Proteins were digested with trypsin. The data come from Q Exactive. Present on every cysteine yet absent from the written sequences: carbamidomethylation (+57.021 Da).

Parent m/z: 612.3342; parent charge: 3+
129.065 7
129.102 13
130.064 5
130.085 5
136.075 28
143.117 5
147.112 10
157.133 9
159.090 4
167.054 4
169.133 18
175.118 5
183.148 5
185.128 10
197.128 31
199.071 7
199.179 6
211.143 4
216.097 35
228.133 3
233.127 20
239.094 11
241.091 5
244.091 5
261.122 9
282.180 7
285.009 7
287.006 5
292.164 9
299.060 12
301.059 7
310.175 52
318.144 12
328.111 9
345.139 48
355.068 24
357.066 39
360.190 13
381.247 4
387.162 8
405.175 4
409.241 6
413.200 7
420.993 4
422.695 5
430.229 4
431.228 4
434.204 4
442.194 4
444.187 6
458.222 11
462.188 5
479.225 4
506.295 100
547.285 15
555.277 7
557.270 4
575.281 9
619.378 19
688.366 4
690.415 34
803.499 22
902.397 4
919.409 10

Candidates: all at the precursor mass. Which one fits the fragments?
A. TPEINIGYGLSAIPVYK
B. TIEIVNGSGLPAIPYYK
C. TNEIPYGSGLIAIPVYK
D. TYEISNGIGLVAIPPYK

Choice C (TNEIPYGSGLIAIPVYK).

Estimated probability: 99%
Identified fragments:
129.102 → y1-H2O
130.085 → y1-NH3
136.075 → imm(Y)
147.112 → y1
157.133 → int IA-CO
169.133 → int PV-CO
183.148 → int IP-CO
185.128 → int IA
197.128 → int PV
199.071 → b2-NH3
211.143 → int IP
216.097 → b2
233.127 → int PY-CO
244.091 → int NE
261.122 → int PY
282.180 → int AIP
292.164 → y2-H2O
310.175 → y2
318.144 → int PYG
328.111 → b3-NH3
345.139 → b3
360.190 → int PVY
381.247 → int AIPV
405.175 → int PYGS
409.241 → y3
430.229 → a4
431.228 → int IPYG
458.222 → b4
506.295 → y4
555.277 → b5
575.281 → int PYGSGL
619.378 → y5
690.415 → y6
803.499 → y7
919.409 → b9